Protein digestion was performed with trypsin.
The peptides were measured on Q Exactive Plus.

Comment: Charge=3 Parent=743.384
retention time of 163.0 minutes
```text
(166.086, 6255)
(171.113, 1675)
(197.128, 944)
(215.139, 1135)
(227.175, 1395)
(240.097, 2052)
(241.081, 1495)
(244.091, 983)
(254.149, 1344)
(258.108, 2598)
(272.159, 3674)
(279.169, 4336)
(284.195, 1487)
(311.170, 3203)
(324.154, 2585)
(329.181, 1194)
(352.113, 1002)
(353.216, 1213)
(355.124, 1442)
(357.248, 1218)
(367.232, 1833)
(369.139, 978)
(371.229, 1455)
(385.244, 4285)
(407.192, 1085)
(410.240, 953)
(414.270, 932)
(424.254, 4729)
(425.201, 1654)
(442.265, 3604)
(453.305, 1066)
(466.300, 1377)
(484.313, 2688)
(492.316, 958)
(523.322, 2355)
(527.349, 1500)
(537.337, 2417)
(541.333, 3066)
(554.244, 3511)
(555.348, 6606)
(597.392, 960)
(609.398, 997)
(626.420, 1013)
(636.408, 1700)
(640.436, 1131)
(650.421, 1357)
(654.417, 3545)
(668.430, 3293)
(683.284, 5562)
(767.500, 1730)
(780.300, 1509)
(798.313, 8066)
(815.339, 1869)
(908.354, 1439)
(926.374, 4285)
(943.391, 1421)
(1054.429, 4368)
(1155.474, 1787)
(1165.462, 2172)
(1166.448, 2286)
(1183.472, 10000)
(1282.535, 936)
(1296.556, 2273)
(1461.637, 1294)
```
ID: GIISALLVPPETEEDQQELF
Assignment confidence: 90%
Chemical formula: C100H158N22O35
Calculated mass: 2227.1260 Da
Intensity explained: 43%
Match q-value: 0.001
Termini: one end was not made by the enzyme
Order not fixed by the main ion series: G1-I2, P9-E18
Assignments: 166.086 is y1, 279.169 is y2, 1461.637 is y12, 171.113 is b2, 284.195 is b3, 371.229 is b4, 442.265 is b5, 555.348 is b6, 668.430 is b7, 767.500 is b8, 353.216 is b4-H2O, 424.254 is b5-H2O, 537.337 is b6-H2O, 650.421 is b7-H2O, 414.270 is a5, 640.436 is a7, 254.149 is int. ISA-H2O, 272.159 is int. ISA, 324.154 is int. PPE, 385.244 is int. IISA, 425.201 is int. PPET, 554.244 is int. PPETE, 683.284 is int. PPETEE